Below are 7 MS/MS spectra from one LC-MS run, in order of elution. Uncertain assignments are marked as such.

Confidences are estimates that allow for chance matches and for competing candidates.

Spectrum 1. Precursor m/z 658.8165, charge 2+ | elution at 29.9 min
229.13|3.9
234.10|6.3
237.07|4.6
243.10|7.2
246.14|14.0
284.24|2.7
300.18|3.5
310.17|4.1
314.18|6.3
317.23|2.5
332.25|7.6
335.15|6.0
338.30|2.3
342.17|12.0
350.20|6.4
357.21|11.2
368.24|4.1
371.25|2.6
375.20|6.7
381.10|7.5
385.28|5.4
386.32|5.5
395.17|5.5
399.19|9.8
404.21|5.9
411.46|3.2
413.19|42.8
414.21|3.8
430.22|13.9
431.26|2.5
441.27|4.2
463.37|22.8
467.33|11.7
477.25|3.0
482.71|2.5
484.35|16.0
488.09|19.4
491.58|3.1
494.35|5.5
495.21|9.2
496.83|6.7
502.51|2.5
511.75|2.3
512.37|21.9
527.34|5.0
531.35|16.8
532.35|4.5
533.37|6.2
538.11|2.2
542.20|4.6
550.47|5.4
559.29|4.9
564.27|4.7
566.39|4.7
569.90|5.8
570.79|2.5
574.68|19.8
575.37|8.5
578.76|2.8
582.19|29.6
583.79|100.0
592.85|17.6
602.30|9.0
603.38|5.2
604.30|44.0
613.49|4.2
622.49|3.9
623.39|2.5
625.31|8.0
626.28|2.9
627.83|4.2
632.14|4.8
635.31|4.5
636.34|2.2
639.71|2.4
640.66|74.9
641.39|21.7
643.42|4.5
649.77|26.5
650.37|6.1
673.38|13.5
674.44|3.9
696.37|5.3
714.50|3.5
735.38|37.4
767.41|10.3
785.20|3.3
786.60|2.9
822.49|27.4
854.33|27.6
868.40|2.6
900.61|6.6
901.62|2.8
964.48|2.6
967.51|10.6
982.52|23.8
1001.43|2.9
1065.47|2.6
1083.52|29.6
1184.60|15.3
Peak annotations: 234.10 -> y2 +TN, 335.15 -> y3 +T, 495.21 -> y4 +C[Carbamidomethyl], 582.19 -> y5 +S, 767.41 -> y7 +NA, 854.33 -> y8 +S, 967.51 -> y9 +I, 237.07 -> b2 +HV, 350.20 -> b3 +I, 463.37 -> b4 +I, 550.47 -> b5 +S, 735.38 -> b7 +NA, 822.49 -> b8 +S, 982.52 -> b9 +C[Carbamidomethyl], 1083.52 -> b10 +T, 1184.60 -> b11 +T, 592.85 -> b11^2+, 317.23 -> y3-H2O, 477.25 -> y4-H2O, 564.27 -> y5-H2O, 635.31 -> y6-H2O, 332.25 -> b3-H2O, 964.48 -> b9-H2O, 1065.47 -> b10-H2O, 583.79 -> b11-H2O^2+, 649.77 -> precursor-H2O^2+
Candidates:
- HVIISNASC[Carbamidomethyl]TTN (prob. 0.99)
Matched intensity: 42%
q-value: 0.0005
Source protein: Glyceraldehyde-3-phosphate dehydrogenase 2 (gapB, O34425)
Location: 144-155

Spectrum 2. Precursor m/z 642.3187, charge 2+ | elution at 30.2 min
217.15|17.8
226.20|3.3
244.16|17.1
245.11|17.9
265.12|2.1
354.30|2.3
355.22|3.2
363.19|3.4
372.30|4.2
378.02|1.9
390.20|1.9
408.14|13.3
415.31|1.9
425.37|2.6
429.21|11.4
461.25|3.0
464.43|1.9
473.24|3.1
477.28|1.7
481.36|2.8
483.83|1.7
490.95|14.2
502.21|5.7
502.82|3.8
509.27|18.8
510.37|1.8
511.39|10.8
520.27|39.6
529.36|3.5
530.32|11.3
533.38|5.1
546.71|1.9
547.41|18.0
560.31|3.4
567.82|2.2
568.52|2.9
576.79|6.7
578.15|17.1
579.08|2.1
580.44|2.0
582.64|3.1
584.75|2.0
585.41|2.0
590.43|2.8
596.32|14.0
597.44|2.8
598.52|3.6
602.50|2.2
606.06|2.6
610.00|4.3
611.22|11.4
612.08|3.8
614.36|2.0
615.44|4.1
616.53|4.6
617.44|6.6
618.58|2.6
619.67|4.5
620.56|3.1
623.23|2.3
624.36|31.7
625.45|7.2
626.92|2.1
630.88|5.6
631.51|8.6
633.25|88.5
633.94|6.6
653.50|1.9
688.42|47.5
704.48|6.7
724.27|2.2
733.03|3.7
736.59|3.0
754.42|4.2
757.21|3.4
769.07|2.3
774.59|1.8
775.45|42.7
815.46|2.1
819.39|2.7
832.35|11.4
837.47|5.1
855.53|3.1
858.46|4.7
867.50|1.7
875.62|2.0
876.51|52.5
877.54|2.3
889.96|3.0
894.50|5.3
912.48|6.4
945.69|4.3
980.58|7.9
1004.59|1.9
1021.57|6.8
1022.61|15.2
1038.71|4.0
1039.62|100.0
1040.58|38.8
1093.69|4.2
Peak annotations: 244.16 -> y2 +PK, 372.30 -> y3 +Q, 429.21 -> y4 +G, 530.32 -> y5 +T, 631.51 -> y6 +T, 688.42 -> y7 +G, 775.45 -> y8 +S, 876.51 -> y9 +T, 1039.62 -> y10 +Y, 520.27 -> y10^2+, 245.11 -> b2 +MI, 408.14 -> b3 +Y, 509.27 -> b4 +T, 596.32 -> b5 +S, 754.42 -> b7 +GT, 855.53 -> b8 +T, 912.48 -> b9 +G, 226.20 -> y2-H2O, 354.30 -> y3-H2O, 355.22 -> y3-NH3, 614.36 -> y6-NH3, 858.46 -> y9-H2O, 1021.57 -> y10-H2O, 511.39 -> y10-H2O^2+, 390.20 -> b3-H2O, 837.47 -> b8-H2O, 894.50 -> b9-H2O, 217.15 -> a2, 481.36 -> a4, 1022.61 -> y10-NH3 or b10-H2O, 633.25 -> precursor-H2O^2+, 510.37 -> b4 isotope, 597.44 -> b5 isotope, 877.54 -> y9 isotope
Candidates:
- MIYTSGTTGQPK (prob. 0.99)
Matched intensity: 63%
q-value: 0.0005

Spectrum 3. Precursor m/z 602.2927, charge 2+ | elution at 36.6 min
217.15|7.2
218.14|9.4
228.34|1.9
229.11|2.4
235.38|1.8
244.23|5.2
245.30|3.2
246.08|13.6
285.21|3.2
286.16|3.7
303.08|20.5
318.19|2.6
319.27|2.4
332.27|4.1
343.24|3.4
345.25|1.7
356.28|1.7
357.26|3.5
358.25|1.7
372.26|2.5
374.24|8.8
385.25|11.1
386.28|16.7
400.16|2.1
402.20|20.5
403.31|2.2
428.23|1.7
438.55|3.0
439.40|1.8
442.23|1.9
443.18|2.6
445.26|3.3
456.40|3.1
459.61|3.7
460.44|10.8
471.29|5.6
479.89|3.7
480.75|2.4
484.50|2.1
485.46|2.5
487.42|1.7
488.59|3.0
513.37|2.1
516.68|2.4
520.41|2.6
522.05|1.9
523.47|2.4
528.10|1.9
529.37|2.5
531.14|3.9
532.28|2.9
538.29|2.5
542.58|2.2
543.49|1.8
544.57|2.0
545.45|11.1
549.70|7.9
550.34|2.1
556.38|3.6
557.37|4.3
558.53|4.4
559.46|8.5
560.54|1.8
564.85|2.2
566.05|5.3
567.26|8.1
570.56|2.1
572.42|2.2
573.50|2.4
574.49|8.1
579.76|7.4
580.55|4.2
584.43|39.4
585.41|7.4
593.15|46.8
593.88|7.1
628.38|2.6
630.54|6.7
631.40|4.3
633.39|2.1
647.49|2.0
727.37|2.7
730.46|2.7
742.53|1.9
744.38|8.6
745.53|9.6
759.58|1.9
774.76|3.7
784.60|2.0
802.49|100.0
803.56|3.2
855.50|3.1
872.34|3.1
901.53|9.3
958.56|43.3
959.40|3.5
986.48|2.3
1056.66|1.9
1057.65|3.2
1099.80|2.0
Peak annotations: 332.27 -> y3 +NAK, 460.44 -> y4 +Q, 559.46 -> y5 +V, 630.54 -> y6 +A, 745.53 -> y7 +D, 802.49 -> y8 +G, 901.53 -> y9 +V, 958.56 -> y10 +G, 545.45 -> y11^2+ +M, 246.08 -> b2 +NM, 303.08 -> b3 +G, 402.20 -> b4 +V, 574.49 -> b6 +GD, 744.38 -> b8 +AV, 872.34 -> b9 +Q, 986.48 -> b10 +N, 1057.65 -> b11 +A, 229.11 -> b2-NH3, 285.21 -> b3-H2O, 286.16 -> b3-NH3, 385.25 -> b4-NH3, 556.38 -> b6-H2O, 628.38 -> b7-NH3, 855.50 -> b9-NH3, 374.24 -> a4, 218.14 -> y2 or a2, 593.15 -> precursor-H2O^2+, 403.31 -> b4 isotope, 560.54 -> y5 isotope, 803.56 -> y8 isotope, 959.40 -> y10 isotope
Candidates:
- NMGVGDAVQNAK (prob. 0.99)
Matched intensity: 59%
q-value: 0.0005
Source protein: Large ribosomal subunit protein uL5 (rplE, P12877)
Location: 37-48

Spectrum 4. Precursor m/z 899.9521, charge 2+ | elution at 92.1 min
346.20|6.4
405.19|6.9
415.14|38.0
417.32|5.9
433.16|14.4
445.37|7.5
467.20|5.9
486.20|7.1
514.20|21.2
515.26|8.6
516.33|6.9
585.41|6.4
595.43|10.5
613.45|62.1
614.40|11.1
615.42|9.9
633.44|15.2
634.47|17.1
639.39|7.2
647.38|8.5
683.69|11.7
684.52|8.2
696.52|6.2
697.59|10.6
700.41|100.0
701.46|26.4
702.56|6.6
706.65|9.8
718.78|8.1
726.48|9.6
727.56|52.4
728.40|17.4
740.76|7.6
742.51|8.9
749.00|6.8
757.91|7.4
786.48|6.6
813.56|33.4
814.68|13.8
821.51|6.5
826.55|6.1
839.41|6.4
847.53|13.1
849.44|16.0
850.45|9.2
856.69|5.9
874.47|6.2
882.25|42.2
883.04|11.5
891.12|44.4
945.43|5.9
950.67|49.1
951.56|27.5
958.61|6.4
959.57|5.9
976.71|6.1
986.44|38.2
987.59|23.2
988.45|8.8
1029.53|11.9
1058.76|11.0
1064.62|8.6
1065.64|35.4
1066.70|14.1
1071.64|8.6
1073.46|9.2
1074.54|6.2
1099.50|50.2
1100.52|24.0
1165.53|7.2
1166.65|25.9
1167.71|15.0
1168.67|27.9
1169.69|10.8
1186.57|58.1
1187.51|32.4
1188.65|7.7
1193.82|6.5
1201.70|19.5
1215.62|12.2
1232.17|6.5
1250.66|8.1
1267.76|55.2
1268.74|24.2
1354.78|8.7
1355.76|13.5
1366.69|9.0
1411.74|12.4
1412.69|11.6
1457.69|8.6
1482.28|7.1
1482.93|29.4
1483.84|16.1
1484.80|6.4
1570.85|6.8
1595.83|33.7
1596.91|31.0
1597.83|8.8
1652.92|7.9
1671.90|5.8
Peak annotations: 445.37 -> y5, 516.33 -> y6 +A, 613.45 -> y7 +P, 700.41 -> y8 +S, 813.56 -> y9 +I, 950.67 -> y10 +H, 1065.64 -> y11 +D, 1166.65 -> y12 +T, 1267.76 -> y13 +T, 634.47 -> y13^2+, 1366.69 -> y14 +V, 727.56 -> y15^2+ +S, 346.20 -> b3 +[Delta:H(2)C(2)]-FGD, 433.16 -> b4 +S, 633.44 -> b6 +VT, 849.44 -> b8 +TD, 986.44 -> b9 +H, 1099.50 -> b10 +I, 1186.57 -> b11 +S, 1354.78 -> b13 +PA, 1411.74 -> b14 +G, 1595.83 -> b16 +AI, 1652.92 -> b17 +G, 595.43 -> y7-H2O, 1250.66 -> y13-NH3, 415.14 -> b4-H2O, 514.20 -> b5-H2O, 1168.67 -> b11-H2O, 405.19 -> a4, 821.51 -> a8, 891.12 -> precursor-H2O^2+, 515.26 -> b5-H2O isotope, 614.40 -> y7 isotope, 701.46 -> y8 isotope, 814.68 -> y9 isotope, 850.45 -> b8 isotope, 951.56 -> y10 isotope, 987.59 -> b9 isotope, 1066.70 -> y11 isotope, 1100.52 -> b10 isotope, 1167.71 -> y12 isotope, 1169.69 -> b11-H2O isotope, 1187.51 -> b11 isotope, 1268.74 -> y13 isotope, 1412.69 -> b14 isotope, 1596.91 -> b16 isotope
Candidates:
- [Delta:H(2)C(2)]-FGDSVTTDHISPAGAIGK (prob. 0.75)
- something unlisted (prob. 0.25)

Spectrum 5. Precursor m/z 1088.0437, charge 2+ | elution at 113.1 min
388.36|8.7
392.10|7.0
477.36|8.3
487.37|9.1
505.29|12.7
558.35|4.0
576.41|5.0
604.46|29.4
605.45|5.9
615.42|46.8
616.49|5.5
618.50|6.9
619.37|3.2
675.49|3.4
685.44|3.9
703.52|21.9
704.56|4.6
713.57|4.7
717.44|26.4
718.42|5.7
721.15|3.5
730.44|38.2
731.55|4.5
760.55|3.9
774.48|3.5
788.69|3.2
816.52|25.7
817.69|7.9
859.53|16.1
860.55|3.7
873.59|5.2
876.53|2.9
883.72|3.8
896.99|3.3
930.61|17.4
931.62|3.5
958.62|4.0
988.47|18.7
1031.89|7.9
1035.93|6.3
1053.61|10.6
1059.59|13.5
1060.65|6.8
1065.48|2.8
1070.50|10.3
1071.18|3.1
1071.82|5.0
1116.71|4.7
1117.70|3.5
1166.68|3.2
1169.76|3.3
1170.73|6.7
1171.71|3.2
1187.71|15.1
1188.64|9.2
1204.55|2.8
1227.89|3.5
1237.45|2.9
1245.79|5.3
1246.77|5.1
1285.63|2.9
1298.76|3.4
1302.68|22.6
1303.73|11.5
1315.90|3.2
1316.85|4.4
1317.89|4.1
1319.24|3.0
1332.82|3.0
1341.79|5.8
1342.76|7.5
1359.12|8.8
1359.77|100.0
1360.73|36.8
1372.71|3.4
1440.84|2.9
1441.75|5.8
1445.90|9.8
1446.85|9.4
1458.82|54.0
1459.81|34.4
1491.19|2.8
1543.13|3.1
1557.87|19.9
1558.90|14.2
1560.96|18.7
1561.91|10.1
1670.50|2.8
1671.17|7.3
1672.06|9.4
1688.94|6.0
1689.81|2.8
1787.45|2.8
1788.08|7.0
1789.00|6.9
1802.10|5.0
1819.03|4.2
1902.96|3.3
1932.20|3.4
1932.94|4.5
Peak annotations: 388.36 -> y3 +NVR, 558.35 -> y5 +AV, 615.42 -> y6 +G, 730.44 -> y7 +N[Deamidated], 859.53 -> y8 +E, 930.61 -> y9 +A, 1059.59 -> y10 +E, 1187.71 -> y11 +Q, 1302.68 -> y12 +D, 1359.77 -> y13 +G, 1458.82 -> y14 +V, 1557.87 -> y15 +V, 1802.10 -> y17 +ML, 505.29 -> b4, 618.50 -> b5 +L, 717.44 -> b6 +V, 816.52 -> b7 +V, 873.59 -> b8 +G, 988.47 -> b9 +D, 1116.71 -> b10 +Q, 1245.79 -> b11 +E, 1316.85 -> b12 +A, 1445.90 -> b13 +E, 1560.96 -> b14 +N[Deamidated], 1688.94 -> b16 +GA, 1788.08 -> b17 +V, 1285.63 -> y12-NH3, 1341.79 -> y13-H2O, 1342.76 -> y13-NH3, 1440.84 -> y14-H2O, 1441.75 -> y14-NH3, 1298.76 -> b12-H2O, 477.36 -> a4, 487.37 -> y4 or b4-H2O, 616.49 -> y6 isotope, 619.37 -> b5 isotope, 718.42 -> b6 isotope, 731.55 -> y7 isotope, 817.69 -> b7 isotope, 860.55 -> y8 isotope, 931.62 -> y9 isotope, 1060.65 -> y10 isotope, 1117.70 -> b10 isotope, 1188.64 -> y11 isotope, 1246.77 -> b11 isotope, 1303.73 -> y12 isotope, 1317.89 -> b12 isotope, 1360.73 -> y13 isotope, 1446.85 -> b13 isotope, 1459.81 -> y14 isotope, 1558.90 -> y15 isotope, 1561.91 -> b14 isotope, 1689.81 -> b16 isotope, 1789.00 -> b17 isotope
Candidates:
- IPYMLVVGDQEAEN[Deamidated]GAVNVR (prob. 0.99)
Matched intensity: 75%
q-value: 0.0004
Source protein: Threonine--tRNA ligase 1 (thrS, P18255)
Location: 599-618

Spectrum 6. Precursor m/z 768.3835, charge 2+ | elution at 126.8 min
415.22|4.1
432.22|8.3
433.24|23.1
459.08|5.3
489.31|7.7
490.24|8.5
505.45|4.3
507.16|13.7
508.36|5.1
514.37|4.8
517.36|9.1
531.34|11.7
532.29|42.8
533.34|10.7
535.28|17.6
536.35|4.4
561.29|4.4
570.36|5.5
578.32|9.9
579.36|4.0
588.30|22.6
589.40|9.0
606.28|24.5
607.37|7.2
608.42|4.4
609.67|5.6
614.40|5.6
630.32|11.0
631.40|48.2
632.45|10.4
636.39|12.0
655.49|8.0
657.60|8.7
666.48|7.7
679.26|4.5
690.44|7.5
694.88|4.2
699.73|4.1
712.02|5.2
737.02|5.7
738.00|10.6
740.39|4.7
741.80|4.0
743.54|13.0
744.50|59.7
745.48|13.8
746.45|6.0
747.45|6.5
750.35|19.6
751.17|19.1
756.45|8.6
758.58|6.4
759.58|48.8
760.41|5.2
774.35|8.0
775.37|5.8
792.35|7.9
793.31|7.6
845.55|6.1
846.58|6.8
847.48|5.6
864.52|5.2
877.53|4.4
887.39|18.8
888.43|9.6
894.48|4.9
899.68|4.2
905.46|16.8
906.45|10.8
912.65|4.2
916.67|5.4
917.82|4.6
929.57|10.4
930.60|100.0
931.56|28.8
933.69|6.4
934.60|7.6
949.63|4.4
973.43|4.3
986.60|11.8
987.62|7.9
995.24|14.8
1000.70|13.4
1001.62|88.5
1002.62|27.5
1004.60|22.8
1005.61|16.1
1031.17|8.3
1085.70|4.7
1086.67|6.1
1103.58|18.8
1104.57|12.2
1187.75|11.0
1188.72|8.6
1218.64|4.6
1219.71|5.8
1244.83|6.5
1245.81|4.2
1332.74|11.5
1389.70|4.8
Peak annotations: 433.24 -> y4, 532.29 -> y5 +V, 631.40 -> y6 +V, 744.50 -> y7 +L, 930.60 -> y8 +W, 1001.62 -> y9 +A, 1187.75 -> y10 +W, 1244.83 -> y11 +G, 666.48 -> y12^2+ +S, 694.88 -> y13^2+ +G, 535.28 -> b5, 606.28 -> b6 +A, 792.35 -> b7 +W, 905.46 -> b8 +L, 1004.60 -> b9 +V, 1103.58 -> b10 +V, 1332.74 -> b12 +NN[Deamidated], 1389.70 -> b13 +G, 415.22 -> y4-H2O, 514.37 -> y5-H2O, 614.40 -> y6-NH3, 517.36 -> b5-H2O, 588.30 -> b6-H2O, 774.35 -> b7-H2O, 887.39 -> b8-H2O, 986.60 -> b9-H2O, 578.32 -> a6, 759.58 -> precursor-H2O^2+, 533.34 -> y5 isotope, 536.35 -> b5 isotope, 589.40 -> b6-H2O isotope, 607.37 -> b6 isotope, 632.45 -> y6 isotope, 745.48 -> y7 isotope, 888.43 -> b8-H2O isotope, 906.45 -> b8 isotope, 931.56 -> y8 isotope, 987.62 -> b9-H2O isotope, 1002.62 -> y9 isotope, 1005.61 -> b9 isotope, 1104.57 -> b10 isotope, 1188.72 -> y10 isotope, 1245.81 -> y11 isotope
Candidates:
- FGSGWAWLVVNN[Deamidated]GK (prob. 0.55)
- FGSGWAWLVVN[Deamidated]NGK (prob. 0.40)
The peaks do not settle the modification site.
Source protein: Superoxide dismutase [Mn] (sodA, P54375)
Location: 127-140

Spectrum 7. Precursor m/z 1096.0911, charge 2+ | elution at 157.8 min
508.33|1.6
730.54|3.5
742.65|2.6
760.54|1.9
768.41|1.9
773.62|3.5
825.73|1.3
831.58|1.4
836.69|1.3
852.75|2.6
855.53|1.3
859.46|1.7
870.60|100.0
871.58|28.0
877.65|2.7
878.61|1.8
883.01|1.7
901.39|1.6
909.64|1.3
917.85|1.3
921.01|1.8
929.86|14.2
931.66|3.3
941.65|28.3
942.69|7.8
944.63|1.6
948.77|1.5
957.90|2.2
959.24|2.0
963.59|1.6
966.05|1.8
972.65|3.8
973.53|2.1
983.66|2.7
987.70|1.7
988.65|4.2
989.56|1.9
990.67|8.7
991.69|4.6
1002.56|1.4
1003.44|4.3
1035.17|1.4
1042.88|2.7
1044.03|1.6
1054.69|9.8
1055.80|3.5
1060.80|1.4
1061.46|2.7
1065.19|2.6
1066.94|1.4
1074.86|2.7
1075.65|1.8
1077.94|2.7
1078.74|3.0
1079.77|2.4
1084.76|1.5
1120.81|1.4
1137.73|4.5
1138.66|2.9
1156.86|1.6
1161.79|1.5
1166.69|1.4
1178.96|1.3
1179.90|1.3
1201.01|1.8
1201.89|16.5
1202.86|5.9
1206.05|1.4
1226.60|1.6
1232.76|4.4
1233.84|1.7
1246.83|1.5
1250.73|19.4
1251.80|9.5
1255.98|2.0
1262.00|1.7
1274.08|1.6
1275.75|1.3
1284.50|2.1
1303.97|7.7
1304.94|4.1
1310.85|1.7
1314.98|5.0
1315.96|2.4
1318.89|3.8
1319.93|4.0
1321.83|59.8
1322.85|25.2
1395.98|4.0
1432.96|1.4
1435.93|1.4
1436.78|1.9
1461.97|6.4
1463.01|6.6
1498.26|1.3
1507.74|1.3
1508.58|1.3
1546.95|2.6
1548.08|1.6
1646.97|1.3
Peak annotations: 773.62 -> y7, 870.60 -> y8 +P, 941.65 -> y9 +A, 1054.69 -> y10 +L, 1201.89 -> y11 +F, 1314.98 -> y12 +I, 1461.97 -> y13 +F, 929.86 -> y17^2+, 730.54 -> b7, 877.65 -> b8 +F, 990.67 -> b9 +I, 1137.73 -> b10 +F, 1250.73 -> b11 +L, 1321.83 -> b12 +A, 972.65 -> b9-H2O, 1232.76 -> b11-H2O, 871.58 -> y8 isotope, 878.61 -> b8 isotope, 942.69 -> y9 isotope, 991.69 -> b9 isotope, 1055.80 -> y10 isotope, 1138.66 -> b10 isotope, 1202.86 -> y11 isotope, 1251.80 -> b11 isotope, 1315.96 -> y12 isotope, 1322.85 -> b12 isotope, 1463.01 -> y13 isotope
Candidates:
- N[Deamidated]AFPEGLFIFLAPPSLSELK (prob. 0.70)
- something unlisted (prob. 0.30)

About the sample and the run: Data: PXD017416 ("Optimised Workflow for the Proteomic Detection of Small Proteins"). Organism(s): Bacillus subtilis subsp. subtilis str. 168. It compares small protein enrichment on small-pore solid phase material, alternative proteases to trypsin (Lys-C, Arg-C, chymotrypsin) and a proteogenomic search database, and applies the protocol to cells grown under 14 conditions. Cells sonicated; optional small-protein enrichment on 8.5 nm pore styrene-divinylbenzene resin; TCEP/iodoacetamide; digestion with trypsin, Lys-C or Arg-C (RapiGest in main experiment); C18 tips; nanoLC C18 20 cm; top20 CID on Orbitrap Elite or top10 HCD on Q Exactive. Cleavage enzyme: trypsin. Fragmentation | CID. Fragment tolerance: 0.5 m/z.